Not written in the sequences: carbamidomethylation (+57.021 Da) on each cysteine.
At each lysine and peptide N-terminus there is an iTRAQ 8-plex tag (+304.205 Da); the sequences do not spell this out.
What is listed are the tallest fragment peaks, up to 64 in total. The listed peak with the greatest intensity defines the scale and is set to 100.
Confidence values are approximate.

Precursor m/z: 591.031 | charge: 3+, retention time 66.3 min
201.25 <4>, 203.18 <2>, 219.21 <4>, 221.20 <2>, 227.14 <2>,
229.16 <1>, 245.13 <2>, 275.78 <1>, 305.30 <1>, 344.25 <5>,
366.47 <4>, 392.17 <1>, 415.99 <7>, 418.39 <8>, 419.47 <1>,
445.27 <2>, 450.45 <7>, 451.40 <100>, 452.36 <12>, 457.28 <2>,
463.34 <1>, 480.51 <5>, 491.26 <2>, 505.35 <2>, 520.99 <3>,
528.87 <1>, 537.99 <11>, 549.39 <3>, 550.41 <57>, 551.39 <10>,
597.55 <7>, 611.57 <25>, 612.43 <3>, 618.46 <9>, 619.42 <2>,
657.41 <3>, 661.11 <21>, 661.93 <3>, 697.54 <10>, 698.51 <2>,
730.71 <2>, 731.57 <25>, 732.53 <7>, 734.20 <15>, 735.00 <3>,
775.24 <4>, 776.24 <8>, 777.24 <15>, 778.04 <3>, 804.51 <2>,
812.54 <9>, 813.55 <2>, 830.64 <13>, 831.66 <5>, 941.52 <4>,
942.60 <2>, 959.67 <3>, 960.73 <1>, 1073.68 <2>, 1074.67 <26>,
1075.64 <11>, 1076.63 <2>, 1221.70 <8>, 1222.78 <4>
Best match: LSLIVEDFVK
Posterior probability: 99%
Mods: only the fixed ones; Calculated monoisotopic mass: 1770.0752 Da; Bonds covered: 9 of 9; Order not fixed by the main ion series: none
Labelled peaks: b(5)++ at 415.99 | b(1) at 418.39 | b(1) isotope at 419.47 | y(1) at 451.40 | y(1) isotope at 452.36 | b(6)++ at 480.51 | b(2) at 505.35 | y(6)++ at 520.99 | b(7)++ at 537.99 | y(2) at 550.41 | y(2) isotope at 551.39 | b(8)++ at 611.57 | b(3) at 618.46 | b(3) isotope at 619.42 | b(9)++ at 661.11 | y(3) at 697.54 | y(3) isotope at 698.51 | b(4) at 731.57 | b(4) isotope at 732.53 | y(4) at 812.54 | y(4) isotope at 813.55 | b(5) at 830.64 | b(5) isotope at 831.66 | y(5) at 941.52 | y(5) isotope at 942.60 | b(6) at 959.67 | b(6) isotope at 960.73 | b(7) at 1074.67 | b(7) isotope at 1075.64 | b(8) at 1221.70 | b(8) isotope at 1222.78

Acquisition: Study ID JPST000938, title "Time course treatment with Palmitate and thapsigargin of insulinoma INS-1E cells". The material is from Rattus rattus. Experimental condition: material: INS-1E insulinoma cells; strain: INS-1E. The peptides come from proteins digested with trypsin. Instrument used: LTQ Orbitrap Velos. Fragmentation used: CID. Fragment masses are of low resolution, good to about 0.5 m/z.